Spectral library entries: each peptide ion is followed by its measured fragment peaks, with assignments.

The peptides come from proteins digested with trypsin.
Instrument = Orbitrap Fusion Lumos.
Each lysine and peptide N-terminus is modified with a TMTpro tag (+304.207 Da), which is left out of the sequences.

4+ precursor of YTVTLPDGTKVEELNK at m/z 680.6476
* mz 183.113; h 416
* mz 213.087; h 1148; ann internal PD
* mz 226.824; h 714
* mz 230.170; h 869
* mz 270.108; h 764; ann internal PDG
* mz 305.214; h 2028; ann whole tag
* mz 353.145; h 597
* mz 371.155; h 584; ann internal PDGT
* mz 376.219; h 3579
* mz 385.225; h 1438
* mz 388.288; h 3340
* mz 393.227; h 1805
* mz 402.233; h 2037
* mz 437.769; h 1125
* mz 440.283; h 484; ann a1
* mz 451.320; h 3467; ann y1
* mz 451.767; h 1131
* mz 468.278; h 2913; ann b1
* mz 516.288; h 590
* mz 532.378; h 381; ann internal KV
* mz 548.335; h 548; ann y2-NH3
* mz 551.315; h 956; ann b2-H2O
* mz 565.363; h 6016; ann y2
* mz 569.326; h 6460; ann b2
* mz 580.809; h 942
* mz 591.379; h 773; ann internal GTK
* mz 607.685; h 542
* mz 613.355; h 1565; ann y11 3+
* mz 640.400; h 612; ann a3
* mz 650.384; h 754; ann b3-H2O
* mz 661.420; h 490; ann y3-NH3
* mz 668.394; h 5532; ann b3
* mz 678.447; h 2546; ann y3
* mz 706.407; h 432; ann internal DGTK
* mz 725.409; h 1099
* mz 734.456; h 743; ann y7 2+
* mz 751.431; h 8569; ann y15 3+
* mz 768.440; h 451
* mz 769.441; h 10000; ann b4
* mz 785.447; h 533
* mz 790.464; h 524; ann y4-NH3
* mz 803.458; h 1346; ann internal PDGTK
* mz 807.489; h 2111; ann y4
* mz 813.490; h 1664; ann y9 2+
* mz 842.989; h 871; ann b10 2+
* mz 864.515; h 2316; ann b5-H2O
* mz 871.004; h 862; ann y10 2+
* mz 882.526; h 3721; ann b5
* mz 902.526; h 1033; ann internal PDGTKV
* mz 910.523; h 760; ann y11-H2O 2+
* mz 911.022; h 1095; ann y11-NH3 2+
* mz 918.525; h 373; ann y5-H2O
* mz 919.529; h 6162; ann y11 2+
* mz 936.531; h 2208; ann y5
* mz 1021.571; h 398; ann b13 2+
* mz 1031.569; h 890
* mz 1035.602; h 1031; ann y6
* mz 1160.615; h 737
* mz 1273.696; h 355
* mz 1665.915; h 377
* mz 1677.924; h 426
* mz 1678.915; h 585
* mz 1682.930; h 874
* mz 1683.934; h 1104
ID confidence: secure

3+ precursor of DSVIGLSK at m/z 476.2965
* mz 110.071; h 1918
* mz 166.053; h 562
* mz 183.149; h 868
* mz 199.107; h 870
* mz 207.642; h 2405
* mz 221.084; h 352
* mz 221.640; h 1656
* mz 225.043; h 581
* mz 226.817; h 555
* mz 239.094; h 963
* mz 263.105; h 3447
* mz 285.134; h 470
* mz 295.103; h 576
* mz 299.061; h 742
* mz 305.214; h 1282; ann whole tag
* mz 313.112; h 204
* mz 326.170; h 1215
* mz 326.708; h 221
* mz 336.167; h 201
* mz 355.070; h 131
* mz 369.122; h 509
* mz 372.166; h 158
* mz 382.151; h 353
* mz 398.282; h 207
* mz 400.162; h 1138
* mz 414.278; h 3701
* mz 440.764; h 680
* mz 442.273; h 10000
* mz 445.243; h 515
* mz 451.319; h 1412; ann y1
* mz 473.238; h 711
* mz 485.249; h 562
* mz 507.273; h 1448; ann b2
* mz 513.245; h 727
* mz 527.361; h 571
* mz 538.352; h 2367; ann y2
* mz 547.232; h 633
* mz 555.356; h 2357
* mz 578.347; h 948; ann a3
* mz 582.302; h 1884
* mz 605.338; h 134
* mz 606.341; h 3020; ann b3
* mz 610.297; h 1827
* mz 651.437; h 194; ann y3
* mz 662.260; h 1085
* mz 691.432; h 132; ann y4-NH3
* mz 707.348; h 151
* mz 708.457; h 773; ann y4
* mz 711.345; h 263
* mz 719.424; h 503; ann b4
* mz 775.342; h 944
* mz 776.446; h 1361; ann b5
* mz 808.398; h 636
* mz 872.394; h 671
* mz 880.520; h 337
* mz 999.591; h 111
* mz 1027.586; h 145
ID confidence: secure

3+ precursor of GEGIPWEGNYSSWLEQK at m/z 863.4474
* mz 136.076; h 491; ann Imm-Y
* mz 159.092; h 1197; ann Imm-W
* mz 226.819; h 531
* mz 230.170; h 223
* mz 243.134; h 144; ann internal LE
* mz 256.144; h 437; ann internal PW-CO
* mz 272.175; h 254; ann internal WL-CO
* mz 274.118; h 291; ann internal SW
* mz 283.104; h 144; ann internal EGN-H2O
* mz 284.139; h 820; ann internal PW
* mz 300.170; h 163; ann internal WL
* mz 301.114; h 157; ann internal EGN
* mz 305.215; h 276; ann whole tag
* mz 335.134; h 183; ann internal GNY
* mz 343.140; h 135; ann internal SSW-H2O
* mz 361.150; h 132; ann internal SSW
* mz 362.237; h 171; ann b1
* mz 379.722; h 309
* mz 388.288; h 253
* mz 413.182; h 1060; ann internal PWE
* mz 451.320; h 2659; ann y1
* mz 470.204; h 456; ann internal PWEG
* mz 491.279; h 513; ann b2
* mz 522.356; h 211
* mz 548.300; h 2374; ann b3
* mz 561.369; h 304; ann y2-H2O
* mz 562.352; h 681; ann y2-NH3
* mz 567.221; h 260
* mz 579.379; h 2113; ann y2
* mz 584.245; h 702; ann internal PWEGN
* mz 632.388; h 136
* mz 633.389; h 2576; ann a4
* mz 643.374; h 144; ann b4-H2O
* mz 660.381; h 412
* mz 661.384; h 10000; ann b4
* mz 690.410; h 714; ann y3-H2O
* mz 691.403; h 374
* mz 702.288; h 169
* mz 704.346; h 1011
* mz 708.421; h 3010; ann y3
* mz 719.314; h 224
* mz 728.411; h 158
* mz 747.309; h 565; ann internal PWEGNY
* mz 758.438; h 160; ann b5
* mz 804.483; h 234; ann y4-NH3
* mz 817.320; h 120
* mz 821.505; h 1965; ann y4
* mz 834.340; h 150
* mz 875.410; h 117
* mz 875.918; h 179
* mz 885.350; h 118
* mz 886.344; h 119
* mz 904.361; h 118
* mz 916.522; h 227; ann a6
* mz 944.514; h 886; ann b6
* mz 1007.583; h 572; ann y5
* mz 1073.557; h 906; ann b7
* mz 1094.616; h 516; ann y6
* mz 1130.576; h 232; ann b8
* mz 1181.650; h 465; ann y7
* mz 1244.622; h 412; ann b9
* mz 1344.710; h 140; ann y8
* mz 1408.694; h 125
* mz 1563.735; h 281; ann b12-H2O
ID confidence: secure

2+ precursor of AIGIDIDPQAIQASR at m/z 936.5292
* mz 175.118; h 217; ann y1
* mz 226.810; h 286
* mz 226.825; h 2930
* mz 230.170; h 274
* mz 232.176; h 116
* mz 257.579; h 126
* mz 284.226; h 116
* mz 297.155; h 191; ann internal PQA
* mz 305.215; h 375; ann whole tag
* mz 333.187; h 240; ann y3
* mz 348.259; h 366; ann a1
* mz 376.251; h 2167; ann b1
* mz 390.125; h 131
* mz 444.222; h 142; ann y4-NH3
* mz 452.328; h 135
* mz 460.883; h 126
* mz 461.247; h 153; ann y4
* mz 461.341; h 154; ann a2
* mz 463.284; h 301
* mz 477.039; h 157
* mz 487.670; h 121
* mz 489.335; h 1165; ann b2
* mz 525.269; h 111
* mz 530.159; h 118
* mz 546.357; h 639; ann b3
* mz 561.848; h 130
* mz 605.338; h 137
* mz 624.271; h 116
* mz 631.449; h 234; ann a4
* mz 638.379; h 130
* mz 649.873; h 143
* mz 659.443; h 353; ann b4
* mz 671.697; h 117
* mz 736.377; h 1318
* mz 745.398; h 192
* mz 774.468; h 900; ann b5
* mz 776.589; h 131
* mz 837.424; h 577
* mz 853.457; h 530; ann y8-NH3
* mz 865.418; h 2510
* mz 870.476; h 10000; ann y8
* mz 871.575; h 157
* mz 887.557; h 374; ann b6
* mz 908.460; h 740
* mz 927.521; h 252; ann parent-H2O 2+
* mz 985.505; h 210; ann y9
* mz 1002.577; h 2208; ann b7
* mz 1098.591; h 1050; ann y10
* mz 1156.138; h 161
* mz 1207.461; h 129
* mz 1213.620; h 292; ann y11
* mz 1326.695; h 192; ann y12
* mz 1383.719; h 781; ann y13
* mz 1496.818; h 468; ann y14
* mz 1567.856; h 222
* mz 1710.914; h 807
* mz 1711.945; h 168
* mz 1712.910; h 1223
* mz 1714.928; h 337
* mz 1716.927; h 1382
* mz 1738.904; h 188
* mz 1744.889; h 147
* mz 1818.720; h 141
ID confidence: secure